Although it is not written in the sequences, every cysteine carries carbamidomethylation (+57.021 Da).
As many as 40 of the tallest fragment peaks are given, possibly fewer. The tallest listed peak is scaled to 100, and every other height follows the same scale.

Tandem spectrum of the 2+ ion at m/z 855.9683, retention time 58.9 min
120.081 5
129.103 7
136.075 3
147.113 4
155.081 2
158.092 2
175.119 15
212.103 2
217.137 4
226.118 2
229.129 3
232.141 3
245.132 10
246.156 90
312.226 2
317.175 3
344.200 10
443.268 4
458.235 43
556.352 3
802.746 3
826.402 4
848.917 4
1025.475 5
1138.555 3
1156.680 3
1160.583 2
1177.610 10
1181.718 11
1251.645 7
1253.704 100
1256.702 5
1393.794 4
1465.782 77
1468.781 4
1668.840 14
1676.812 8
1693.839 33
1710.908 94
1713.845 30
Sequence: MLVVLLQANRDPDAR - 99%
Modified residues: none
Molecular formula: C73H127N23O22S
Calculated mass: 1709.9247 Da
Precursor error: -1.5 ppm
Bonds covered: 7 of 14
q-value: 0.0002
Matched peaks: 175.119 y1 | 246.156 y2 | 458.235 y4 | 245.132 b2 | 344.200 b3 | 443.268 b4 | 556.352 b5 | 1253.704 b11 | 1465.782 b13 | 158.092 y1-NH3 | 229.129 y2-NH3 | 1025.475 y9-NH3 | 1138.555 y10-NH3 | 1251.645 y11-NH3 | 217.137 a2 | 312.226 internal-LVV

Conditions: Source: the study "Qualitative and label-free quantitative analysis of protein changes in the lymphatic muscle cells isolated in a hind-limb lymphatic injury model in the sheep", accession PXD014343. The sample comes from Ovis aries. Experimental condition: material: primary lymphatic muscle cells (cultured); medium: DMEM high glucose with 10% fetal bovine serum; pooling: cells pooled from three sheep by leg of origin. Digestion: trypsin. The spectra were recorded on Q Exactive.